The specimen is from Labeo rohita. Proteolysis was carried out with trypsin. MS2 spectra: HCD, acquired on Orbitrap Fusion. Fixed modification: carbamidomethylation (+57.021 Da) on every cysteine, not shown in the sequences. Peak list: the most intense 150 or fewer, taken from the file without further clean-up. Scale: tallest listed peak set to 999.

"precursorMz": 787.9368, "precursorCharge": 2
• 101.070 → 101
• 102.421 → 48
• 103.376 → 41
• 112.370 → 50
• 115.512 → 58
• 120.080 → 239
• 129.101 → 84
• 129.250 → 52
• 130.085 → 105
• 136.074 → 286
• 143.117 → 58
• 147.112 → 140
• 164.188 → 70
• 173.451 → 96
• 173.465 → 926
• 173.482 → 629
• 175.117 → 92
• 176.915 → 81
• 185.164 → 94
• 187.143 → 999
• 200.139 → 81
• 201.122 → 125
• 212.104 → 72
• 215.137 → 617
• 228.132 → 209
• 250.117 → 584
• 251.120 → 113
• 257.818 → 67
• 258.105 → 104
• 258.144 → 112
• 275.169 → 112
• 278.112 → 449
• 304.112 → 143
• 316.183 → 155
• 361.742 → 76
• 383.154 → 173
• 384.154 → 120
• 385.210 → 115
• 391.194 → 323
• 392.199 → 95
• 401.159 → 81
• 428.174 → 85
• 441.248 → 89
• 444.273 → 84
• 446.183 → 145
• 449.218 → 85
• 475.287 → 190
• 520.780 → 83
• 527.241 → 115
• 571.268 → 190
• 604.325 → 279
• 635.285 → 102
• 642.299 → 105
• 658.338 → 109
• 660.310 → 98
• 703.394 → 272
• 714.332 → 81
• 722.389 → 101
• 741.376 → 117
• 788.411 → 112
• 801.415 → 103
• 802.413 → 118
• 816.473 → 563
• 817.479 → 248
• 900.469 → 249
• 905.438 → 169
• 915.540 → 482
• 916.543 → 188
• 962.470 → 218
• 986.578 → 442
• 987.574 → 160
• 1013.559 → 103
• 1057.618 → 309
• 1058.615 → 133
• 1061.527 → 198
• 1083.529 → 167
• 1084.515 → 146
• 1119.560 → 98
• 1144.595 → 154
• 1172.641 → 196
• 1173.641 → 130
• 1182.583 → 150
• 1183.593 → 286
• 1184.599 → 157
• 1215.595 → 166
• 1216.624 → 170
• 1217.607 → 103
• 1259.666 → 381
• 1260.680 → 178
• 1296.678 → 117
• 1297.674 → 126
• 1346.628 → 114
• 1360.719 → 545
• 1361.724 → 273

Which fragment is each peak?
147.11 = y(1), 275.17 = y(2), 475.29 = y(4), 604.33 = y(5), 703.39 = y(6), 816.47 = y(7), 915.54 = y(8), 986.58 = y(9), 1057.62 = y(10), 1172.64 = y(11), 1259.67 = y(12), 1360.72 = y(13), 215.14 = b(2), 316.18 = b(3), 660.31 = b(7), 129.10 = y(1)-H2O, 130.09 = y(1)-NH3, 258.14 = y(2)-NH3, 385.21 = b(4)-H2O, 571.27 = b(6)-H2O, 642.30 = b(7)-H2O, 741.38 = b(8)-H2O, 187.14 = a(2), 201.12 = int SL, 258.11 = int DAA, 304.11 = int TSD, 101.07 = immonium Q, 817.48 = y(7) 13C, 916.54 = y(8) 13C, 987.57 = y(9) 13C, 1058.62 = y(10) 13C, 1173.64 = y(11) 13C, 1260.68 = y(12) 13C, 1361.72 = y(13) 13C

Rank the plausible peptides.
1. TLTSDAAVIVESLQK - 0.99

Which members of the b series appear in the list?
b2, b3 and b7.

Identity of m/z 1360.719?
The ion observed at m/z 1360.719 is y(13). It represents the last 13 residues (TSDAAVIVESLQK), charge 1+.